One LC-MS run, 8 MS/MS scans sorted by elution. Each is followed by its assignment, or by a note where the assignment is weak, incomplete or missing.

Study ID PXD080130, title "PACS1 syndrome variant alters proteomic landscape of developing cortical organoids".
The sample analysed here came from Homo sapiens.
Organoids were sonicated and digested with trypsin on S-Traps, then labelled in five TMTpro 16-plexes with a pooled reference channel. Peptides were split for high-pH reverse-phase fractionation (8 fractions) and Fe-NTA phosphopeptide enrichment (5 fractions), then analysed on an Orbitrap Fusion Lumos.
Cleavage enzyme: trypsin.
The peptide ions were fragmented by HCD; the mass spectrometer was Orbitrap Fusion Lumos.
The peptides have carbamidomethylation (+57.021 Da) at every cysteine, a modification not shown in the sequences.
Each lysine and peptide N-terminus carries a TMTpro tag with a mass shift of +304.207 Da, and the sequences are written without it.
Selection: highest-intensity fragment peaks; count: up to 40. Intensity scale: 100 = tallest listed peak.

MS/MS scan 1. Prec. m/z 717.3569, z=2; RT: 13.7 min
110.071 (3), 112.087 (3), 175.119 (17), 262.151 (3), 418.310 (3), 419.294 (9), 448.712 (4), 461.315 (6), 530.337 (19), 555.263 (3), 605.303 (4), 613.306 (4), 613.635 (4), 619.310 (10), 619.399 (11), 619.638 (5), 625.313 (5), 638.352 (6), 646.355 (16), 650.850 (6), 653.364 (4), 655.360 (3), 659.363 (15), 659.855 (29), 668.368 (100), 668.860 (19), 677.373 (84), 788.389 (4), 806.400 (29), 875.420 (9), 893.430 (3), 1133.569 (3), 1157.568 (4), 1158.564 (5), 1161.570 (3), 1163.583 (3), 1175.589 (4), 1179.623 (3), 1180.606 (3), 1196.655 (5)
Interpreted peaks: y1 +R 175.119, y2 +S 262.151, y8 806.400, b1 +R 461.315, y8-H2O 788.389, y9-H3PO4 875.420, b2-H3PO4 530.337, p-H3PO4²⁺ 668.368, imm. R-NH3 112.087
What it could be:
#1 RS(+79.97)PTGSTTSR | fairly confident
Explained intensity: 40%
From protein: CLIP-associating protein 1 (CLASP1, Q7Z460)

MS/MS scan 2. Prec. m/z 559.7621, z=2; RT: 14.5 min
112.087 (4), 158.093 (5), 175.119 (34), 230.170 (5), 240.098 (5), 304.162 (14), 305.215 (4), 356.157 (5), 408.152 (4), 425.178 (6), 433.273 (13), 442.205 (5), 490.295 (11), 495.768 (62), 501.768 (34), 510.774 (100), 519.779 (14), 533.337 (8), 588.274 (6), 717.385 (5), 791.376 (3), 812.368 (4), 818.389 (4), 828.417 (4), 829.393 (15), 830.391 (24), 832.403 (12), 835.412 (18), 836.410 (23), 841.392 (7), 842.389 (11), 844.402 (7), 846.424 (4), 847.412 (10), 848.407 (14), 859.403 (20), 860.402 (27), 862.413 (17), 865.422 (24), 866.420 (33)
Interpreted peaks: y1 +R 175.119, y2 +E 304.162, b1 +Q 433.273, b2 +G 490.295, y1-NH3 158.093, y6-H3PO4 588.274, b5-H3PO4 717.385, b6-H3PO4 846.424, a3 533.337, p-H3PO4²⁺ 510.774, imm. R-NH3 112.087, whole tag 305.215
What it could be:
#1 QGASS(+79.97)ER | leaning
#2 QGAS(+79.97)SER | doubtful
The doubt is over which residue is modified.
From protein: Copper homeostasis protein cutC homolog (CUTC, Q9NTM9)

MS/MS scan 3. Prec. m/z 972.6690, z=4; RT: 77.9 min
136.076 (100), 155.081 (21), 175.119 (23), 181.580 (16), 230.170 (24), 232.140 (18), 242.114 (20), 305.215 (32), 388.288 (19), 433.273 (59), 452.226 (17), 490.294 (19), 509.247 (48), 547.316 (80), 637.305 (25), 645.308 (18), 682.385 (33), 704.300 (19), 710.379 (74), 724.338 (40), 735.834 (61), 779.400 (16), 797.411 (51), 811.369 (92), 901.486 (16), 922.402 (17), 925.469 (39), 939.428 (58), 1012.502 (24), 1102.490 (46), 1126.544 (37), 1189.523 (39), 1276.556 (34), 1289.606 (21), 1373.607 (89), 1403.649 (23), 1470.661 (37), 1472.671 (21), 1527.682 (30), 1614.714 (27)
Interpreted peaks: y1 +R 175.119, y2 +G 232.140, y4 +GY 452.226, y5 +G 509.247, y6 +Q 637.305, y7 +S 724.338, y8 +S 811.369, y9 +Q 939.428, y10 +Y 1102.490, y11 +S 1189.523, y12 +S 1276.556, y13 +P 1373.607, y14 +P 1470.661, y14²⁺ 735.834, y15 +G 1527.682, y16 +S 1614.714, b1 +Q 433.273, b2 +G 490.294, b3 +G 547.316, b4 +Y 710.379, b5 +S 797.411, b6 +Q 925.469, b7 +S 1012.502, b8 +N 1126.544, b9 +Y 1289.606, b10 +N 1403.649, y9-NH3 922.402, b5-H2O 779.400, b11-H3PO4 1472.671, a4 682.385, int(PG) 155.081, int(PGS) 242.114, imm. Y 136.076, whole tag 305.215
What it could be:
#1 QGGYSQSNYNS(+79.97)PGSGQNYSGPPSSYQSSQGGYGR | fairly confident
#2 QGGYSQSNYNSPGS(+79.97)GQNYSGPPSSYQSSQGGYGR | doubtful
The doubt is over which residue is modified.
Explained intensity: 92%
From protein: Interleukin enhancer-binding factor 3 (ILF3, Q12906)

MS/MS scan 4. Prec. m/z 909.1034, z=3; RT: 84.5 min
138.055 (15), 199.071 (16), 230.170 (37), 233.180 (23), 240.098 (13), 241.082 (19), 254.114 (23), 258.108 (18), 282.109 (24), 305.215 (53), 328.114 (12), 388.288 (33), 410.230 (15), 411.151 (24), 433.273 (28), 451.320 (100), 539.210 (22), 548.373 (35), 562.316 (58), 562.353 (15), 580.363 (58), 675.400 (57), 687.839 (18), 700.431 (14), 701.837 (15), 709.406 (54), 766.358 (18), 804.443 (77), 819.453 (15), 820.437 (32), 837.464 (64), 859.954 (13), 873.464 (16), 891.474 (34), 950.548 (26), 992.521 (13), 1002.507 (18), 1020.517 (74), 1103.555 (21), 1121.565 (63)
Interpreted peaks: y1 +K 451.320, y2 +E 580.363, y3 +E 709.406, y4 +Q 837.464, y5 +I 950.548, b1 +Q 433.273, b2 +E 562.316, b3 +I 675.400, b4 +E 804.443, b5 +S 891.474, b6 +E 1020.517, b7 +T 1121.565, y2-H2O 562.353, y4-H2O 819.453, y4-NH3 820.437, y4-H2O²⁺ 410.230, b5-H2O 873.464, b6-H2O 1002.507, b7-H2O 1103.555, a6 992.521, int(EQ-H2O) 240.098, int(EQ) 258.108, whole tag 305.215
What it could be:
#1 QEIESETTS(+79.97)EEQIQEEK | leaning
#2 QEIESETT(+79.97)SEEQIQEEK | doubtful
The doubt is over which residue is modified.
From protein: Versican core protein (VCAN, P13611)

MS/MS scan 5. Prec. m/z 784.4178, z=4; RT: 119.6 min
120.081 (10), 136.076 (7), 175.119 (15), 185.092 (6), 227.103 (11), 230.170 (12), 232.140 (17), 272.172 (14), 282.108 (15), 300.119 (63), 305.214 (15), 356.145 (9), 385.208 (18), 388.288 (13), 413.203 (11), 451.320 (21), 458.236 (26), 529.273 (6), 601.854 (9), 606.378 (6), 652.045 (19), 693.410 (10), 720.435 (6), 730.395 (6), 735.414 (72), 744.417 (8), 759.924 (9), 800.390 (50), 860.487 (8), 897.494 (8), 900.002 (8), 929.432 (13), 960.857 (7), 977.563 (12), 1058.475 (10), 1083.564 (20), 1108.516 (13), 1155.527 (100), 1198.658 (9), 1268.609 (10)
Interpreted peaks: y1 +R 175.119, y2 +G 232.140, y4 +PE 458.236, b3 +TSL 606.378, b4 +S 693.410, b7 +FQD 1083.564, y14-H3PO4²⁺ 977.563, p-H3PO4⁴⁺ 759.924, imm. F 120.081, whole tag 305.214
What it could be:
#1 TSLSFQDPKLELQFPRT(+79.97)PEGR | fairly confident
Explained intensity: 20%
From protein: Nestin (NES, P48681)

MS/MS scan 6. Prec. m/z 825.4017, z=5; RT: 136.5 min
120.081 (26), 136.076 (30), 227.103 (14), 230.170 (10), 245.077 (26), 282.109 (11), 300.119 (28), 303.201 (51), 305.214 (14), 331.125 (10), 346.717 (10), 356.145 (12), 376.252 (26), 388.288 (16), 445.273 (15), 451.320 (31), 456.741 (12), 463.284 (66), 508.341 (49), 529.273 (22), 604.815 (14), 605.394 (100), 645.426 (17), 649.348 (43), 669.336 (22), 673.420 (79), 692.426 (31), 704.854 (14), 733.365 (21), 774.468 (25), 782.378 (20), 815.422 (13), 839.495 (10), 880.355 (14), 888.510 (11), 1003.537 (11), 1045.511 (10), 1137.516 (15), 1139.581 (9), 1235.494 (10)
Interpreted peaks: y1 +K 451.320, y2 +G 508.341, y3 +P 605.394, y3²⁺ 303.201, y4 +S 692.426, y4²⁺ 346.717, y5 +F 839.495, b1 +A 376.252, b2 +S 463.284, b4 +PI 673.420, b5 +T 774.468, b6 +N 888.510, b7 +D 1003.537, b2-H2O 445.273, a4 645.426, int(ED) 245.077, int(TND) 331.125, imm. F 120.081, imm. Y 136.076, whole tag 305.214
What it could be:
#1 ASPITNDGEDEFVPS(+79.97)DGLDKDEYTFSPGK | doubtful
#2 ASPITNDGEDEFVPSDGLDKDEYT(+79.97)FSPGK | doubtful
#3 ASPITNDGEDEFVPSDGLDKDEY(+79.97)TFSPGK | doubtful
The doubt is over which residue is modified.
From protein: DNA topoisomerase 2-beta (TOP2B, Q02880)

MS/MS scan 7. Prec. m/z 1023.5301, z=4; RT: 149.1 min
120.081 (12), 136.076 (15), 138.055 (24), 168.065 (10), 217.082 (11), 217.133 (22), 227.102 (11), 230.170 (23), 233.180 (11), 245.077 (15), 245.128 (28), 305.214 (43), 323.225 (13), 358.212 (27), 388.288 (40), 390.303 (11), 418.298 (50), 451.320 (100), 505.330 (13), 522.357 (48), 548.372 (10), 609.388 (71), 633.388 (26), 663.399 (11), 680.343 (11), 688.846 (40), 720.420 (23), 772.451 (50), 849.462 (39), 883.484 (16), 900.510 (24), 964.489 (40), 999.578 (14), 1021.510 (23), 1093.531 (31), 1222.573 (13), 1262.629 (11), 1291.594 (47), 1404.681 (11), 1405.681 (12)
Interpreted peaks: y1 +K 451.320, y2 +A 522.357, y3 +S 609.388, y4 +Y 772.451, y5 +Q 900.510, y6 +V 999.578, b1 +I 418.298, b2 +S 505.330, b3 +Q 633.388, b4 +S 720.420, b5 +E 849.462, b6 +D 964.489, b7 +E 1093.531, b8 +E 1222.573, y5-NH3 883.484, b9-H3PO4 1291.594, b10-H3PO4 1404.681, b18-H3PO4²⁺ 1262.629, a1 390.303, int(SE) 217.082, int(PF-CO) 217.133, int(EP) 227.102, int(ED) 245.077, int(PF) 245.128, int(PFL) 358.212, int(ETK) 663.399, imm. F 120.081, imm. Y 136.076, whole tag 305.214, b10-H3PO4+i 1405.681
What it could be:
#1 ISQSEDEES(+79.97)IVGDGETKEPFLLVQYSAK | leaning
#2 ISQSEDEESIVGDGET(+79.97)KEPFLLVQYSAK | doubtful
The doubt is over which residue is modified.
From protein: Stannin (SNN, O75324)

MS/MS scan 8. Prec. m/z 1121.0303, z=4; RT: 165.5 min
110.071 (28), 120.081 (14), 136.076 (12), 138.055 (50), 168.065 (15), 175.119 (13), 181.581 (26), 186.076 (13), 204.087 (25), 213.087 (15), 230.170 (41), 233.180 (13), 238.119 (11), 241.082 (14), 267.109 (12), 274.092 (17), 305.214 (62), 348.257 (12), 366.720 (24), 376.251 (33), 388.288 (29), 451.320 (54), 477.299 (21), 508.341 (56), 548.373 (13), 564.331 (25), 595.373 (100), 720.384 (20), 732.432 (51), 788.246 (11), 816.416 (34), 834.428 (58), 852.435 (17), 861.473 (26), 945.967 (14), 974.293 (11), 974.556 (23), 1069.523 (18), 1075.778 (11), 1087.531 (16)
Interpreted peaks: y1 +K 451.320, y2 +G 508.341, y3 +S 595.373, y4 +H 732.432, y4²⁺ 366.720, y5 +E 861.473, y6 +L 974.556, b1 +A 376.251, b2 +T 477.299, b3 +S 564.331, b6 +SSN 852.435, b5-H2O 720.384, b6-H2O 834.428, a1 348.257, int(PD) 213.087, int(EH) 267.109, imm. H 110.071, imm. F 120.081, imm. Y 136.076, whole tag 305.214
What it could be:
#1 ATSSSNPS(+79.97)S(+79.97)PAPDWYKDFVTDADAEVLEHSGK | doubtful
#2 ATSSSNPSS(+79.97)PAPDWYKDFVT(+79.97)DADAEVLEHSGK | doubtful
#3 ATSSSNPSS(+79.97)PAPDWY(+79.97)KDFVTDADAEVLEHSGK | doubtful
#4 ATSSS(+79.97)NPSS(+79.97)PAPDWYKDFVTDADAEVLEHSGK | doubtful
The doubt is over which residue is modified.